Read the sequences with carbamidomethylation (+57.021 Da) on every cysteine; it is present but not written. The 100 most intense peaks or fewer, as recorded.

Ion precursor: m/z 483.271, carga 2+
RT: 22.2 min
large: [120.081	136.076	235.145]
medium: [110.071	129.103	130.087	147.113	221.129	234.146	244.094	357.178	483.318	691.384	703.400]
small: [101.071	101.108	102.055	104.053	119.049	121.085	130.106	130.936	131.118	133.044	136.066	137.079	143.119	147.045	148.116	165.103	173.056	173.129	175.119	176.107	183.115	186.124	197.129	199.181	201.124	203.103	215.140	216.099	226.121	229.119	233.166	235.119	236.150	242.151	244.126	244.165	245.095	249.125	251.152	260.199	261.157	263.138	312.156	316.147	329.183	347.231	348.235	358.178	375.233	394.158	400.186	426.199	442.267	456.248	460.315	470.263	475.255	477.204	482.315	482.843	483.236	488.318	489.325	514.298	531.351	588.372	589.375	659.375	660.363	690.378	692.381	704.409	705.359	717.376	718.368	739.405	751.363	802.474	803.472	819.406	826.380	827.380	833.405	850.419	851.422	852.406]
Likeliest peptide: YVDGALISK 0.99
Modified residues: none
Elemental formula: C44H72N10O14
Calculated monoisotopic mass: 964.5229 Da
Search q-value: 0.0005
What each peak is: 101.108 (imm K), 129.103 (y1-H2O), 130.087 (y1-NH3), 130.106 (y1-H2O isotope), 136.076 (imm Y), 137.079 (imm Y isotope), 147.113 (y1), 148.116 (y1 isotope), 173.056 (DG internal), 173.129 (IS-CO internal), 183.115 (IS-H2O internal), 201.124 (IS internal), 234.146 (y2), 235.145 (a2), 236.150 (a2 isotope), 242.151 (GAL internal), 244.094 (DGA internal), 245.095 (DGA internal isotope), 263.138 (b2), 347.231 (y3), 348.235 (y3 isotope), 357.178 (DGAL internal), 358.178 (DGAL internal isotope), 460.315 (y4), 531.351 (y5), 588.372 (y6), 589.375 (y6 isotope), 703.400 (y7), 704.409 (y7 isotope), 802.474 (y8), 803.472 (y8 isotope)

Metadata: Experimental condition: organism: Plasmodium falciparum; strain: NF54; extract: streptavidin pull-down of biotinylated proteins; method: nanoLC-MS/MS Orbitrap Exploris 480 DDA positive mode. Peptides were produced with trypsin as the protease. Peptides were fragmented with HCD.